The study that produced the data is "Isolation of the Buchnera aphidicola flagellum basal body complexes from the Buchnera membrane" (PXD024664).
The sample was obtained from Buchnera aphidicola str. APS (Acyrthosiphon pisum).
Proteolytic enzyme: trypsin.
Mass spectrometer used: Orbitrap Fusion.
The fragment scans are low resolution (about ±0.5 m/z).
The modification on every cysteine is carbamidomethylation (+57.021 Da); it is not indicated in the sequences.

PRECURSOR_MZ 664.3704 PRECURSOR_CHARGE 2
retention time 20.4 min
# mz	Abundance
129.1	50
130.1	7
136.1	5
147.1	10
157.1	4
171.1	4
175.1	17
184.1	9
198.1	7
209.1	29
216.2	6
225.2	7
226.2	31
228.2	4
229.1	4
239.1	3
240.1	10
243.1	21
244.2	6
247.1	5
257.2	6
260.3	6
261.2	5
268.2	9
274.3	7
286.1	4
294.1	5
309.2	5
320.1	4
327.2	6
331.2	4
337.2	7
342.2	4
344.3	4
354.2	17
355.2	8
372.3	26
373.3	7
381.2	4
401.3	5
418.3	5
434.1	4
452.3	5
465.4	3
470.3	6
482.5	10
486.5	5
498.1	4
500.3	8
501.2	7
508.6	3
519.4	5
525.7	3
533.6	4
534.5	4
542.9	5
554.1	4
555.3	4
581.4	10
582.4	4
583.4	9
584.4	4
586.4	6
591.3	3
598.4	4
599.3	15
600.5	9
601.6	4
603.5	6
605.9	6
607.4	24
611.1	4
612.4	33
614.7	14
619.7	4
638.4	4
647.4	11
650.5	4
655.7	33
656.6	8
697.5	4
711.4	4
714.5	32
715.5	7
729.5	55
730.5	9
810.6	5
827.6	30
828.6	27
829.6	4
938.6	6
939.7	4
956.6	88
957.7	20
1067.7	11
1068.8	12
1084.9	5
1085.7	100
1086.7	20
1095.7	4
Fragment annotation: 175.1 -> y1 +R | 274.3 -> y2 +V | 373.3 -> y3 +V | 486.5 -> y4 +L | 600.5 -> y5 +N | 714.5 -> y6 +N | 827.6 -> y7 +I | 956.6 -> y8 +E | 1085.7 -> y9 +E | 607.4 -> y10++ +K | 243.1 -> b2 +NK | 372.3 -> b3 +E | 257.2 -> y2-NH3 | 583.4 -> y5-NH3 | 697.5 -> y6-NH3 | 1067.7 -> y9-H2O | 225.2 -> b2-H2O | 226.2 -> b2-NH3 | 354.2 -> b3-H2O | 711.4 -> b6-NH3 | 344.3 -> a3 | 586.4 -> a5 | 655.7 -> parent-H2O++ | 584.4 -> y5-NH3 13C | 601.6 -> y5 13C | 715.5 -> y6 13C | 957.7 -> y8 13C | 1086.7 -> y9 13C
Best candidate: NKEEINNLVVR
Confidence: high, 99%
Chemical formula: C56H98N18O19 | Theoretical neutral mass: 1326.7256 Da | Precursor error: +0.5 ppm | Bonds covered: 10 of 10 | Residues the ladder does not order: none